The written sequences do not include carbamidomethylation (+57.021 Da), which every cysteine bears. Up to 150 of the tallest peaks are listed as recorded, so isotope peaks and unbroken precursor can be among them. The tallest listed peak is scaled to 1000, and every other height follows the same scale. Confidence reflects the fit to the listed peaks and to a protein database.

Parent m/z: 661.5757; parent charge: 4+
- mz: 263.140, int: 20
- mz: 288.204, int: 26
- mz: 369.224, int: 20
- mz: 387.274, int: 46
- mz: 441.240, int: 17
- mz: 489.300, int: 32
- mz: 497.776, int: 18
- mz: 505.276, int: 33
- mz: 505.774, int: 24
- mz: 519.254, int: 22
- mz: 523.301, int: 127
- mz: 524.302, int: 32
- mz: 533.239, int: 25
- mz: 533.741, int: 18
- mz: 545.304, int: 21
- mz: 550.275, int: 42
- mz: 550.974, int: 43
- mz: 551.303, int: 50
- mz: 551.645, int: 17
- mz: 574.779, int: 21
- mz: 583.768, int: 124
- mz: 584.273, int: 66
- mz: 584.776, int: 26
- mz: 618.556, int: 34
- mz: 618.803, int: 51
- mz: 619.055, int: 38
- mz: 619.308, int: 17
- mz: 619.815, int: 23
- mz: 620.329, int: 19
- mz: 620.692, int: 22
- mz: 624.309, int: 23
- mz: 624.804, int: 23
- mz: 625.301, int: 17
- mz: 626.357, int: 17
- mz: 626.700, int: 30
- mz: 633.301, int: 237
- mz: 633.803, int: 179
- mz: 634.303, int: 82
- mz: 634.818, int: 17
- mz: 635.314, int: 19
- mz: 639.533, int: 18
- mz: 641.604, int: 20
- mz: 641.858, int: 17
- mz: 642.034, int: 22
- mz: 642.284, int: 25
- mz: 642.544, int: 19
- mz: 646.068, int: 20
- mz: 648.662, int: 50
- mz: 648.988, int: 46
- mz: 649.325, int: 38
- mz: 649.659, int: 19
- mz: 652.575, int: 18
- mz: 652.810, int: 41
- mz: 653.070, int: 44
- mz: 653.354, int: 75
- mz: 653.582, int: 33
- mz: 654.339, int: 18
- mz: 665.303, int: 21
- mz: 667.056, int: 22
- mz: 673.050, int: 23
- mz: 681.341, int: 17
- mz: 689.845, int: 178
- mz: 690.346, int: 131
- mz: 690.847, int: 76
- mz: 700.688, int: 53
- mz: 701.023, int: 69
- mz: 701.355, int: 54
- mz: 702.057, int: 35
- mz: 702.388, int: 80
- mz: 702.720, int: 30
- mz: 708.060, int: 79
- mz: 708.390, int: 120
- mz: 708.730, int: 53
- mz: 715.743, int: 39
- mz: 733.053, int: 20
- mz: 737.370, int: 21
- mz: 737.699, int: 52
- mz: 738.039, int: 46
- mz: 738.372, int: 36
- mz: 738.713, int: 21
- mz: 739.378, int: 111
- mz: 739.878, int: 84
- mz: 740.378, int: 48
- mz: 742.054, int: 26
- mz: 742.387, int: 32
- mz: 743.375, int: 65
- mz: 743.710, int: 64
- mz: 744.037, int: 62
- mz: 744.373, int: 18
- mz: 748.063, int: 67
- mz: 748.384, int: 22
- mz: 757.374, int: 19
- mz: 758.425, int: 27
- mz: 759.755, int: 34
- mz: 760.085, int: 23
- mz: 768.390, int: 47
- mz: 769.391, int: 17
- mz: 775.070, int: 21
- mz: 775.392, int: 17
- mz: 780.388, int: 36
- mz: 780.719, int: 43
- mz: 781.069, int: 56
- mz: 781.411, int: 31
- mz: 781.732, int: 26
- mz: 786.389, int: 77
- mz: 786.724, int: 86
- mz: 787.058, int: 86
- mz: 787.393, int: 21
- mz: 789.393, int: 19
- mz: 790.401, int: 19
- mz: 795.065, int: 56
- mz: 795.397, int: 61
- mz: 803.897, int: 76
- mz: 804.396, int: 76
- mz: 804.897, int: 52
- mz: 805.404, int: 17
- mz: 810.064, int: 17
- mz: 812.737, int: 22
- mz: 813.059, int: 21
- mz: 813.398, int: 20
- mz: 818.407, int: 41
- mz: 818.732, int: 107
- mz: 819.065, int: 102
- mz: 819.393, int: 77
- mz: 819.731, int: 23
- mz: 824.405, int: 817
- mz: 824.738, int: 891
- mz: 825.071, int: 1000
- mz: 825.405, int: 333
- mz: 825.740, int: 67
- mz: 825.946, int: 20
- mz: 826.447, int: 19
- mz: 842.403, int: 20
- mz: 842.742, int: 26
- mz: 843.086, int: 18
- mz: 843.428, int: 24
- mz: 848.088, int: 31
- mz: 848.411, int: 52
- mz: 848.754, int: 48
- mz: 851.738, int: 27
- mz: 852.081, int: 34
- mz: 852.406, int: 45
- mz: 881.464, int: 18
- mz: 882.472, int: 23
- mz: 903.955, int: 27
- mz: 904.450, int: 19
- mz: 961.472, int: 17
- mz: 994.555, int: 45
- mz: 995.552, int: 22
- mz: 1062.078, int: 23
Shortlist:
* TANEQGVHSLEVLVTREDDFNNR: almost certain
Modifications: none
Formula: C110H175N35O41
Monoisotopic mass: 2642.2685 Da
Error: +2.0 ppm
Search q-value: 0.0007
From protein: Mitochondrial disaggregase (Clpb, Q60649)
Protein positions: 205-227
Taxon: Mus musculus
Precursor neutral mass: 2642.274 Da
Matched peaks:
825.071  y21+++ iso2
824.738  y21+++ iso1
824.405  y21+++
825.405  y21+++ iso3
689.845  b13++
690.346  b13++ iso1
583.768  b11++
739.378  b14++
787.058  y20+++ iso2
786.724  y20+++ iso1
739.878  b14++ iso1
786.389  y20+++
803.897  y13++
690.847  b13++ iso2
804.396  y13++ iso1
701.023  y18+++ iso1
584.273  b11++ iso1
743.375  y19+++
743.710  y19+++ iso1
701.355  y18+++ iso2
700.688  y18+++
804.897  y13++ iso2
618.803  y21++++ iso1
648.662  y16+++
740.378  b14++ iso2
550.275  y4+
619.055  y21++++ iso2
618.556  y21++++
848.088  y22+++
903.955  y15++
584.776  b11++ iso2
533.239  y8++
624.804  b12-NH3++
624.309  b12-H2O++
519.254  b10++
574.779  b11-H2O++
787.393  y20+++ iso3
665.303  y5+
904.450  y15++ iso1
533.741  y8++ iso1
625.301  b12-NH3++ iso1
681.341  b13-NH3++
619.308  y21++++ iso3
805.404  y13++ iso3

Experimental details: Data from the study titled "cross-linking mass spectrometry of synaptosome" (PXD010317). The biological material was derived from Mus musculus. Synaptosomes/microsomes isolated by sucrose-gradient centrifugation, cross-linked with 1 mM DSSO, reduced, alkylated, Lys-C/trypsin digested, SCX fractionated; C18 reversed-phase LC on Orbitrap with CID-MS2-MS3-ETD-MS2 acquisition. Enzyme: trypsin. MS2 spectra: CID, acquired on LTQ Orbitrap Elite.